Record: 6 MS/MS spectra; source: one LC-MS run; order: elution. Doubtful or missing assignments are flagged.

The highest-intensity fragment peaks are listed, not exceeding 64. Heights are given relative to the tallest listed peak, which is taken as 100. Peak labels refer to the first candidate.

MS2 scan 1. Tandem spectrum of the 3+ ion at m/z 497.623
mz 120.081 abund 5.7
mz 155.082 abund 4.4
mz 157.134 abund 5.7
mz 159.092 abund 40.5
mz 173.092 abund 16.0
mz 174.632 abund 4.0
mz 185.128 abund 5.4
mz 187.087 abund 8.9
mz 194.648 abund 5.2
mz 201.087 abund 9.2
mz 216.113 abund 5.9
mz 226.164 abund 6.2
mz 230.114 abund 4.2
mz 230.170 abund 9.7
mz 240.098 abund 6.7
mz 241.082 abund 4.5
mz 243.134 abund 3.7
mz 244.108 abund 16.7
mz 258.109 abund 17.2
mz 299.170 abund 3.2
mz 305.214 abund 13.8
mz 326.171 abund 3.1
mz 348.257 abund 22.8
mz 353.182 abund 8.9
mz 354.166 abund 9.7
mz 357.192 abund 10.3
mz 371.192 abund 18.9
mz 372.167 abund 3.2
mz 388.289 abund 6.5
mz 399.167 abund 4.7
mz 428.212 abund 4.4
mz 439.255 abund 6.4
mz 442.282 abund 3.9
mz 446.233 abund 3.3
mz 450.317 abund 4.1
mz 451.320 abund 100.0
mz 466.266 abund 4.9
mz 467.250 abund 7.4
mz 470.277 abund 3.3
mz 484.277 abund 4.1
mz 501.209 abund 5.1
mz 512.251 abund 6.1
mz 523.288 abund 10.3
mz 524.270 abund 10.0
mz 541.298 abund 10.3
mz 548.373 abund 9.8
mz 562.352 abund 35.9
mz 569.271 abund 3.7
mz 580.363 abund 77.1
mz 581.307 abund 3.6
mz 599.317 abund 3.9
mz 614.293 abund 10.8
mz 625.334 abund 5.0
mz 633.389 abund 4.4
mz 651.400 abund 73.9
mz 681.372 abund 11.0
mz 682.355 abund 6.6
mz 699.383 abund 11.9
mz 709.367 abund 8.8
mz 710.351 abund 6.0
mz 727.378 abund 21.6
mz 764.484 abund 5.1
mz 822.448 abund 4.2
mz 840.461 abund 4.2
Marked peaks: LA-CO internal at 157.134; Imm-W at 159.092; AE-CO internal at 173.092; LA internal at 185.128; AE internal at 201.087; GW-CO internal at 216.113; y1++ at 226.164; a2 at 230.114; b2-H2O at 240.098; b2-NH3 at 241.082; EL internal at 243.134; GW internal at 244.108; b2 at 258.109; tag ion at 305.214; b3-H2O at 353.182; b3-NH3 at 354.166; LGW internal at 357.192; b3 at 371.192; y1 at 451.320; b4-H2O at 466.266; b4-NH3 at 467.250; LLGW internal at 470.277; b4 at 484.277; b5-H2O at 523.288; b5-NH3 at 524.270; b5 at 541.298; y2-H2O at 562.352; y2 at 580.363; y3-H2O at 633.389; y3 at 651.400; a6 at 699.383; b6-H2O at 709.367; b6-NH3 at 710.351; b6 at 727.378; y4 at 764.484; b7-H2O at 822.448; b7 at 840.461
Leading candidate: QELLGWLAEK[TMTpro] [99%]
Mods: a TMTpro tag on K10
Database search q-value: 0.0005
Organism: Rattus norvegicus

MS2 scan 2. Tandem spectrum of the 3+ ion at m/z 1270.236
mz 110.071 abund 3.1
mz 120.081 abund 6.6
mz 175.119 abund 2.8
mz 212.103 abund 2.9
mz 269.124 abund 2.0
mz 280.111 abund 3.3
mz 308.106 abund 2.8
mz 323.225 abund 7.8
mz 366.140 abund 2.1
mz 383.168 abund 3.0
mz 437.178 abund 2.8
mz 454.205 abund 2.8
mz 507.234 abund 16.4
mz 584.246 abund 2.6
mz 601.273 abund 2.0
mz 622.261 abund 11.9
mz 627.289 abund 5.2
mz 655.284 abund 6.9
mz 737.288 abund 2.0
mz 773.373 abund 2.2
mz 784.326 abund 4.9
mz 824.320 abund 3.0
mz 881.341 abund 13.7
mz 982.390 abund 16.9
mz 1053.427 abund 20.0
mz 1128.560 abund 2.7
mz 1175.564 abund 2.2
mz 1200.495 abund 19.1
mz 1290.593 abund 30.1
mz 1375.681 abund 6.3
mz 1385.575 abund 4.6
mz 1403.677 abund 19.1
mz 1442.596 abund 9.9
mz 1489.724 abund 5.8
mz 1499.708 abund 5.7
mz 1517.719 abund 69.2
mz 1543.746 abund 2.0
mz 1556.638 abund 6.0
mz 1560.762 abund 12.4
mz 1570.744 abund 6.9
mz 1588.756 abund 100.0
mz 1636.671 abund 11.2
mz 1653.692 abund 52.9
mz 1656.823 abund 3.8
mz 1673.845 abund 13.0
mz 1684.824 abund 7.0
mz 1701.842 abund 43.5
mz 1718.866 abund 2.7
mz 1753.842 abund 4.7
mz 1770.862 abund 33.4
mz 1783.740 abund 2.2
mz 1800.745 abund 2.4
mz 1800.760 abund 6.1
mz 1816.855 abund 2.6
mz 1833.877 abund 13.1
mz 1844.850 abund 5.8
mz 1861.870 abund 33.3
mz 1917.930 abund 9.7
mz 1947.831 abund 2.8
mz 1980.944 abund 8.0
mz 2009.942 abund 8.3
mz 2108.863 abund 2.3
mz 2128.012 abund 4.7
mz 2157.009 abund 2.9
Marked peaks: Imm-H at 110.071; Imm-F at 120.081; y1 at 175.119; PN internal at 212.103; PNG internal at 269.124; C[Carbamidomethyl]F-CO internal at 280.111; C[Carbamidomethyl]F internal at 308.106; PNGN internal at 383.168; PNGNA internal at 454.205; y4 at 507.234; PNGNAF internal at 601.273; y5 at 622.261; y6 at 737.288; y7 at 824.320; y8 at 881.341; y9 at 982.390; y10 at 1053.427; b8 at 1175.564; y11 at 1200.495; b9 at 1290.593; a10 at 1375.681; y13 at 1385.575; b10 at 1403.677; y14 at 1442.596; a11 at 1489.724; b11-H2O at 1499.708; b11 at 1517.719; y15 at 1556.638; a12 at 1560.762; b12-H2O at 1570.744; b12 at 1588.756; y16-NH3 at 1636.671; y16 at 1653.692; a13 at 1673.845; b13-NH3 at 1684.824; b13 at 1701.842; y17-NH3 at 1783.740; y17 at 1800.760; a14 at 1833.877; b14-NH3 at 1844.850; b14 at 1861.870; y18 at 1947.831
Leading candidate: [TMTpro]-Q[Ammonia-loss]TFTGHESDINAIC[Carbamidomethyl]FFPNGNAFATGSDDATC[Carbamidomethyl]R [65%]

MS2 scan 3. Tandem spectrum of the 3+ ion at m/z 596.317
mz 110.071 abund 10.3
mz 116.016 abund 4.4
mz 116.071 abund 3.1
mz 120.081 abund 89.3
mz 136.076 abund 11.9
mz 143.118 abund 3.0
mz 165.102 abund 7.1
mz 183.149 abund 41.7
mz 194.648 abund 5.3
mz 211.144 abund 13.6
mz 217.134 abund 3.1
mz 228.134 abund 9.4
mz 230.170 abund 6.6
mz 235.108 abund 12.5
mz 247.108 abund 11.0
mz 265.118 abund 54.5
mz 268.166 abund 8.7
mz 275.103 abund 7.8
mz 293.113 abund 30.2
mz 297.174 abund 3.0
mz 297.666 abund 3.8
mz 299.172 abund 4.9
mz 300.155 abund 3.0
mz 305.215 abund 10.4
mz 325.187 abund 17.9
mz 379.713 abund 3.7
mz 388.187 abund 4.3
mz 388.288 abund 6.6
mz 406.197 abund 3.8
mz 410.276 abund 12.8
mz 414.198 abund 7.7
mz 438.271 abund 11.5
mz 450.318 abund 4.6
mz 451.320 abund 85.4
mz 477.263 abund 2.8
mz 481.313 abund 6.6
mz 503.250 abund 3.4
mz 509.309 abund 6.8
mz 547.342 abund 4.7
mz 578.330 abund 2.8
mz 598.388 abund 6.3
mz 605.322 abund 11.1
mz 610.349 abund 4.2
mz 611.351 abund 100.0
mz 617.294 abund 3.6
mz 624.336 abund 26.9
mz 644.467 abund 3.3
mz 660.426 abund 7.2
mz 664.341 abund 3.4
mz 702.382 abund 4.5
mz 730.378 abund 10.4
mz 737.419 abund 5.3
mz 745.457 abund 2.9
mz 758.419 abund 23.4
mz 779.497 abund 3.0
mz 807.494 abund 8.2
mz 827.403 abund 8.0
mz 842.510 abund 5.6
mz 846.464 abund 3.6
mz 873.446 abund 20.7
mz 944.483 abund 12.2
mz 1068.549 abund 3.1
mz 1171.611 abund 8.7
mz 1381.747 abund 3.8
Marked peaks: Imm-F at 120.081; Imm-Y at 136.076; LP-CO internal at 183.149; LP internal at 211.144; IGG internal at 228.134; a2 at 265.118; PIG internal at 268.166; b2-H2O at 275.103; b2 at 293.113; y2-NH3++ at 297.666; GGLA internal at 299.172; LAD internal at 300.155; tag ion at 305.215; PIGG internal at 325.187; y3++ at 379.713; b3-H2O at 388.187; b3 at 406.197; PIGGL internal at 438.271; y1 at 451.320; b4 at 503.250; PIGGLA internal at 509.309; y2 at 611.351; a7 at 702.382; b7 at 730.378; y3 at 758.419; y4 at 873.446; y5 at 944.483; y8 at 1171.611; y10 at 1381.747
Leading candidate: EYLPIGGLADFC[Carbamidomethyl]K[TMTpro] [99%]
Mods: carbamidomethylation on C12 and a TMTpro tag on K13
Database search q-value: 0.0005

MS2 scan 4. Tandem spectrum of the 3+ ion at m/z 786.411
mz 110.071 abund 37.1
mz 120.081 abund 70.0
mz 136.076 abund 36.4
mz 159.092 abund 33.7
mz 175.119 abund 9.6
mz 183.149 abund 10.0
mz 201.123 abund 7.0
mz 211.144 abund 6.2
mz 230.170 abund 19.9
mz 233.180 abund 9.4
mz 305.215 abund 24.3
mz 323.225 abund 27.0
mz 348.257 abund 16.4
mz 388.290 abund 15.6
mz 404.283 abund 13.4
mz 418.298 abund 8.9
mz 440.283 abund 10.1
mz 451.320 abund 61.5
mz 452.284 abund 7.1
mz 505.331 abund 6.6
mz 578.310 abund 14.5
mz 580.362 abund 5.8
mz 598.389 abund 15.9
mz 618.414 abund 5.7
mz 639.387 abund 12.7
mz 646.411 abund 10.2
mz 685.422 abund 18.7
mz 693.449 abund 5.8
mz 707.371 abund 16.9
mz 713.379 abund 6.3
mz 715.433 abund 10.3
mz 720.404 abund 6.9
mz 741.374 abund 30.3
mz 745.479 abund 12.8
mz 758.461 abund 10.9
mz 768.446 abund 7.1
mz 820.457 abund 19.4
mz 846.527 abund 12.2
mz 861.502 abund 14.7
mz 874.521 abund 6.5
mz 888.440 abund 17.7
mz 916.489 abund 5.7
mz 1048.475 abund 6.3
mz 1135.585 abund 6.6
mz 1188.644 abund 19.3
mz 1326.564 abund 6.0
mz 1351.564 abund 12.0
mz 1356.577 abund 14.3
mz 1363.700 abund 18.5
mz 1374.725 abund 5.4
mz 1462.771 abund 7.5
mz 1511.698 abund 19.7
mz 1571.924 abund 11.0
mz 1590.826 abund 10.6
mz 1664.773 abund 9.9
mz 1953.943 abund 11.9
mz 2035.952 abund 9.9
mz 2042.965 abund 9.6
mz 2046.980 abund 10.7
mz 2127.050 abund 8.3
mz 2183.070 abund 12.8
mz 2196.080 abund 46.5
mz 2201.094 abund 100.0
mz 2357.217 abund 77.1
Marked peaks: Imm-F at 120.081; tag ion at 305.215; b1 at 404.283; y1 at 451.320; b2 at 505.331; y2 at 580.362; b3 at 618.414; y3 at 693.449; b5 at 846.527; y10 at 1511.698; b12 at 1664.773; y14 at 1953.943; precursor at 2357.217
Leading candidate: [TMTpro]-VTLLDGTEFSC[Carbamidomethyl]DLEK[TMTpro] plus a sodium ion in place of a proton (+21.982 Da), site not determined [90%]
Organism: Rattus norvegicus

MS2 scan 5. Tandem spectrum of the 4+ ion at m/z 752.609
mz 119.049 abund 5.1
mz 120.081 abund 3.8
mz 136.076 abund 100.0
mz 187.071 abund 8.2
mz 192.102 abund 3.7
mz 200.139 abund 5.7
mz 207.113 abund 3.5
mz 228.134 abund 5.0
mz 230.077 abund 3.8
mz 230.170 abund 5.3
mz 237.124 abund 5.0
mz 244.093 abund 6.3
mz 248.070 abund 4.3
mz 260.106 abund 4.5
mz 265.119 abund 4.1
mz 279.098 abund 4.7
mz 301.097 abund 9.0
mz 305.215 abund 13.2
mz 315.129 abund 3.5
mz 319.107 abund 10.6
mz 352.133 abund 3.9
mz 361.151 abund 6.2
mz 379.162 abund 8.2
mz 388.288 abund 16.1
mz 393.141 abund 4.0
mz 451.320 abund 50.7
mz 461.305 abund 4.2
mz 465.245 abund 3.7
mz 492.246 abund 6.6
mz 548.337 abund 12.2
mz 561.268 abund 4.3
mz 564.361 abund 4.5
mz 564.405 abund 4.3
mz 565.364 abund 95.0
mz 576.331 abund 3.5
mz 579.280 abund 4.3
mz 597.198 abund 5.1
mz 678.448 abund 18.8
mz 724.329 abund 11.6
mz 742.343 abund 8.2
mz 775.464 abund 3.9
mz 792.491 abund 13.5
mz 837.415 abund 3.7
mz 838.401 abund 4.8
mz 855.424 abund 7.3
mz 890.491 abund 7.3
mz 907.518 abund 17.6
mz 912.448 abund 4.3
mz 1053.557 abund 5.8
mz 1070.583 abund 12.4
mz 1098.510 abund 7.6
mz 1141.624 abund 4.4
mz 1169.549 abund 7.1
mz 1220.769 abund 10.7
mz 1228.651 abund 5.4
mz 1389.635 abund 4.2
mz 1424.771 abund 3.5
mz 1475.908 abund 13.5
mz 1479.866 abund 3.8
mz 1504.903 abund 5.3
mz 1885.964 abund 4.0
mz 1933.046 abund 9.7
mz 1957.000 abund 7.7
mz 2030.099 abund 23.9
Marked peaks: Imm-Y at 136.076; GE internal at 187.071; NL-CO internal at 200.139; NL internal at 228.134; DN internal at 230.077; a2 at 237.124; GEG internal at 244.093; C[Carbamidomethyl]S internal at 248.070; VC[Carbamidomethyl] internal at 260.106; b2 at 265.119; YD internal at 279.098; C[Carbamidomethyl]SA-H2O internal at 301.097; tag ion at 305.215; GEGA internal at 315.129; C[Carbamidomethyl]SA internal at 319.107; YGM internal at 352.133; b3-H2O at 361.151; b3 at 379.162; YDN internal at 393.141; y1 at 451.320; b4 at 492.246; y2-NH3 at 548.337; b5-H2O at 561.268; y2 at 565.364; b5 at 579.280; y3 at 678.448; b6-H2O at 724.329; b6 at 742.343; y4-NH3 at 775.464; y4 at 792.491; b7-H2O at 837.415; b7 at 855.424; y5-NH3 at 890.491; y5 at 907.518; b8 at 912.448; y6-NH3 at 1053.557; y6 at 1070.583; b10 at 1098.510; y7 at 1141.624; b11 at 1169.549; y8 at 1228.651; b13 at 1389.635
Leading candidate: YTNLSYIGEGAYGMVC[Carbamidomethyl]SAYDNLNK[TMTpro] [99%]
Mods: carbamidomethylation on C16 and a TMTpro tag on K24
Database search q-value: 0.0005
Organism: Rattus norvegicus

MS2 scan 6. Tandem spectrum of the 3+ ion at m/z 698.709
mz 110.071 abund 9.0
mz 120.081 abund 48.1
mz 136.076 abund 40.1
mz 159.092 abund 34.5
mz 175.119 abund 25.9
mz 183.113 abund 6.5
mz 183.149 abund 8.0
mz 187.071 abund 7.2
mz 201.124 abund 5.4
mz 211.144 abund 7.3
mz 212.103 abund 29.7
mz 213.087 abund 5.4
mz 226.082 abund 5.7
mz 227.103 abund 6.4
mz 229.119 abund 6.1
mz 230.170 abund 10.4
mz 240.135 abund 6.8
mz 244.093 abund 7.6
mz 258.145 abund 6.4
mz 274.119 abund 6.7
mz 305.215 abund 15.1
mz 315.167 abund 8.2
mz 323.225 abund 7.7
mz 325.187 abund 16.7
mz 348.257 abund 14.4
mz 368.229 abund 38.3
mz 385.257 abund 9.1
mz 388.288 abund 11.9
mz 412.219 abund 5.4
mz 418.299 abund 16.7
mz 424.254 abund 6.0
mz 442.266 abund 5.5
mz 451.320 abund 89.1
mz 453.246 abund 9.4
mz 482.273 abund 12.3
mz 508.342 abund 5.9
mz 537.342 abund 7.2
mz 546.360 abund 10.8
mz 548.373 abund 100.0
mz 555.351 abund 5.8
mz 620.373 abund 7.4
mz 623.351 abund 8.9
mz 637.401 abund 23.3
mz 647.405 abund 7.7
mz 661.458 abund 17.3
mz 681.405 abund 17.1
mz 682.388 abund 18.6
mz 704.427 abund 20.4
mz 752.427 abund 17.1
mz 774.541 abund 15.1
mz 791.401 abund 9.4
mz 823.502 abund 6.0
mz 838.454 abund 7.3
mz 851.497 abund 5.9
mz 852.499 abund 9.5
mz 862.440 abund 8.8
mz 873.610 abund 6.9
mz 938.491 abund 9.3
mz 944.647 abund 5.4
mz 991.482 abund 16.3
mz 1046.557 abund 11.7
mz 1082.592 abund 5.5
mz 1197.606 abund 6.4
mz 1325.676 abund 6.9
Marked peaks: Imm-W at 159.092; b3-H2O at 240.135; b3 at 258.145; tag ion at 305.215; y1 at 451.320; b6-H2O at 537.342; b6 at 555.351; y2-NH3 at 620.373; y2 at 637.401; y3 at 752.427; y5 at 938.491
Leading candidate: LGSLIALMVEEGEDWK[TMTpro] [85%]
Mods: a TMTpro tag on K16
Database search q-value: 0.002

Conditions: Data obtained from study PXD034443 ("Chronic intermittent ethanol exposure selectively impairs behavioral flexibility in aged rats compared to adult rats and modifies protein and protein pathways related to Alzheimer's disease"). Species of origin: Rattus norvegicus. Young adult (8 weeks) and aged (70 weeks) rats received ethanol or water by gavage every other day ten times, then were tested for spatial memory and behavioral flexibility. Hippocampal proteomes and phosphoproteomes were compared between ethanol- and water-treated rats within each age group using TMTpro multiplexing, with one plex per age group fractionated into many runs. The sample: material: hippocampus; time: young adult (8 weeks old at start); tmt mix: ethanol gavage and water gavage rats; fraction: 1. Enzymatic digestion was performed using trypsin. The mass spectrometer was Q Exactive HF.